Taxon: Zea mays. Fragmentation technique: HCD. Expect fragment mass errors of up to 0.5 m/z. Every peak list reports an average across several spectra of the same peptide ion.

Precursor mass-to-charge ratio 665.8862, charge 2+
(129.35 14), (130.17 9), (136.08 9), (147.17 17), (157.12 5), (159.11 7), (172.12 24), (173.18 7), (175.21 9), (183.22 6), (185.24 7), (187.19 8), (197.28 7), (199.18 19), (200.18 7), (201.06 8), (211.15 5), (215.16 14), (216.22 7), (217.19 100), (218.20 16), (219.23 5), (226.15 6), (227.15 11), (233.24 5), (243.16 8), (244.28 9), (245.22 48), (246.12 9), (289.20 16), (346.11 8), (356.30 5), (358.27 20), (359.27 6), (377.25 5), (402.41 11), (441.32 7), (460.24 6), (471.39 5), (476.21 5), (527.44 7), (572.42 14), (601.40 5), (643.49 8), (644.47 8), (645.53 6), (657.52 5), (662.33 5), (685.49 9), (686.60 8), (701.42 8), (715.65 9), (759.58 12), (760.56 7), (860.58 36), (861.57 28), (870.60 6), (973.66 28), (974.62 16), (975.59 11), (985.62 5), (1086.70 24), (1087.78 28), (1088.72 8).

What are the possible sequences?
MIILTDELIAAK
Est. probability: 99%

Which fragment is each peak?
| m/z | ion |
|---|---|
| 147.17 | y1 |
| 218.20 | y2 |
| 289.20 | y3 |
| 402.41 | y4 |
| 644.47 | y6 |
| 759.58 | y7 |
| 860.58 | y8 |
| 973.66 | y9 |
| 1086.70 | y10 |
| 245.22 | b2 |
| 358.27 | b3 |
| 471.39 | b4 |
| 572.42 | b5 |
| 227.15 | b2-18 |
| 217.19 | a2 |
| 359.27 | b3 13C |
| 760.56 | y7 13C |
| 974.62 | y9 13C |

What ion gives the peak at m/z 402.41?
What appears at m/z 402.41 is y4, namely the last 4 residues (IAAK), charge 1+.

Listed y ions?
y1, y2, y3, y4, y6, y7, y8, y9 and y10.

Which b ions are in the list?
b2, b3, b4 and b5.